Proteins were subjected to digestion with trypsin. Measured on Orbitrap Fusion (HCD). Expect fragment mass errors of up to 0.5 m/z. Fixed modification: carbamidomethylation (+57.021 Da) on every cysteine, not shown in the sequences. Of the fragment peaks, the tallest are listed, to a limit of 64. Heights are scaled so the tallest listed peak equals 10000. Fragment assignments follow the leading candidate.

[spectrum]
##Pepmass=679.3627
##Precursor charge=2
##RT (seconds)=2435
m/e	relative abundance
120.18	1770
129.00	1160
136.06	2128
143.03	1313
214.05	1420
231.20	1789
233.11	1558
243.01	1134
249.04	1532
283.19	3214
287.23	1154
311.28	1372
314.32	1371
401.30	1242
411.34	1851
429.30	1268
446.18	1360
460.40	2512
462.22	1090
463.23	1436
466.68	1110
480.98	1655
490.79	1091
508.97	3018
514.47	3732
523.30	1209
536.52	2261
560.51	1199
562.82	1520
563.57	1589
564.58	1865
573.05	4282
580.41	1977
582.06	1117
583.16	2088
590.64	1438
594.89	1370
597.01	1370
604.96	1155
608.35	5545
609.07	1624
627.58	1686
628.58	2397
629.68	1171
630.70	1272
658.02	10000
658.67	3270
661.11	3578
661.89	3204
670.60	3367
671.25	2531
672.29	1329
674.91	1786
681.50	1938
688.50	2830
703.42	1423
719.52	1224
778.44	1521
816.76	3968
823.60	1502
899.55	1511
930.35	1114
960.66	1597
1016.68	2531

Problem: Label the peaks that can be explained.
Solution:
688.50  y6
816.76  y7
1016.68  y9
508.97  y9 2+
573.05  y10 2+
608.35  y11 2+
143.03  b1
429.30  b4
411.34  b4-H2O
314.32  a3
401.30  a4
514.47  a5

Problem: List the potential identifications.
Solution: [+43.0058]-VAQSIKDQAAQR (prob. 85%)